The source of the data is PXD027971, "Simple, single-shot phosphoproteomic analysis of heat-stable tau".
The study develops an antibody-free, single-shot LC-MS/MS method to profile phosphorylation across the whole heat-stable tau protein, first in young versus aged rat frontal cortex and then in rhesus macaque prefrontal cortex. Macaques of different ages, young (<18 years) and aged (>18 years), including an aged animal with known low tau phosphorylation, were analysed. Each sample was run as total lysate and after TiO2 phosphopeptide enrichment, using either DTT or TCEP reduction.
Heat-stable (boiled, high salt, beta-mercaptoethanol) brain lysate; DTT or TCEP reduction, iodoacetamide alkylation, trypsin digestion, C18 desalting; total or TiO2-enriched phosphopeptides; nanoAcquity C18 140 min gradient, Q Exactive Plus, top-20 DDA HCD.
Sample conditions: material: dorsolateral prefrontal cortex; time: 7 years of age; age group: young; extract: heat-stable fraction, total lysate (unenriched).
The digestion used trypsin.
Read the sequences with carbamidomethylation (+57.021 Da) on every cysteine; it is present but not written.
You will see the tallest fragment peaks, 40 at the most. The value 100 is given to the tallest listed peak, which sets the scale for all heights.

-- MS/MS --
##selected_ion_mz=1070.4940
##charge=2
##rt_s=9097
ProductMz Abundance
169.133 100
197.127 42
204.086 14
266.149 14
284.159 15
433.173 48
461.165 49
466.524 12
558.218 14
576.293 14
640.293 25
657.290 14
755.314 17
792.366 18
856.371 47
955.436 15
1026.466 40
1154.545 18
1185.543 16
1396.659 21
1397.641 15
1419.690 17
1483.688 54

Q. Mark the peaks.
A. 640.293 -> y6 | 755.314 -> y7 | 856.371 -> y8 | 955.436 -> y9 | 1026.466 -> y10 | 1154.545 -> y11 | 1396.659 -> y13 | 1483.688 -> y14 | 461.165 -> b4 | 558.218 -> b5 | 657.290 -> b6 | 1185.543 -> b11 | 576.293 -> y6-CH4SO | 792.366 -> y8-CH4SO | 1419.690 -> y14-CH4SO | 433.173 -> a4 | 169.133 -> internal PV-CO | 197.127 -> internal PV | 266.149 -> internal PVS-H2O | 284.159 -> internal PVS

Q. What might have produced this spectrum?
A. (-17.03)-QDSFPVSLEQAVTDSAM(+15.99)TSK, 99%

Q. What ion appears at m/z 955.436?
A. m/z: 955.436 | Ion: y9 | Description: the last 9 residues (VTDSAMTSK), charge 1+

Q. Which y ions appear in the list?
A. y6, y7, y8, y9, y10, y11, y13 and y14.